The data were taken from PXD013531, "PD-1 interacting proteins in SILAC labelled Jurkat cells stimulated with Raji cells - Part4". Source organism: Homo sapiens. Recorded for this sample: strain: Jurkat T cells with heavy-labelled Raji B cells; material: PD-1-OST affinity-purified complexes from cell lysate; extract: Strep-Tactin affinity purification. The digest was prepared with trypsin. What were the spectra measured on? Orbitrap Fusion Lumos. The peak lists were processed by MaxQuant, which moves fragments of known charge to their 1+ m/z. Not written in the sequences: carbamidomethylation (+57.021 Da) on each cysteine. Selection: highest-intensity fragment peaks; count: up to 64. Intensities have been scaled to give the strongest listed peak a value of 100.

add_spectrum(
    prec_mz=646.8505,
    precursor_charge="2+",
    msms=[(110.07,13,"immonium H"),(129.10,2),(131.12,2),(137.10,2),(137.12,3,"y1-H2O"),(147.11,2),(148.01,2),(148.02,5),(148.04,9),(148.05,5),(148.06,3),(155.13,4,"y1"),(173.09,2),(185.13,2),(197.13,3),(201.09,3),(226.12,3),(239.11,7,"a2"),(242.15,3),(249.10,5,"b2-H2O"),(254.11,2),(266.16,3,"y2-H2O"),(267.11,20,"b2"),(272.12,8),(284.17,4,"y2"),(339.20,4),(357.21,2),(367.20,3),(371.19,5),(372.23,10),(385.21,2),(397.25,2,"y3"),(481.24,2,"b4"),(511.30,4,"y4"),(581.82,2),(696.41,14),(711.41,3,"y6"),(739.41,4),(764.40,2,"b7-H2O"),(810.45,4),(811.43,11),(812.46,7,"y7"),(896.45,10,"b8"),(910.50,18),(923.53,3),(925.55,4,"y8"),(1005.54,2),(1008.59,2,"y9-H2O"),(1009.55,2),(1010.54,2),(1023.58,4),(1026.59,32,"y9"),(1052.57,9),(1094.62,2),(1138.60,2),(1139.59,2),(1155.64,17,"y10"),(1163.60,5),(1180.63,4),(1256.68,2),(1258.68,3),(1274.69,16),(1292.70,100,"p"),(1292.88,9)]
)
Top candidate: HETLTSLNLEK[Label:13C(6)15N(2)] 0.99
Formula: C49[13C]6H93N13[15N]2O20; Calculated monoisotopic mass: 1291.6863 Da; Error: +0.1 ppm; Protein's organism: Homo sapiens; Residues whose order the peaks leave open: S6-L7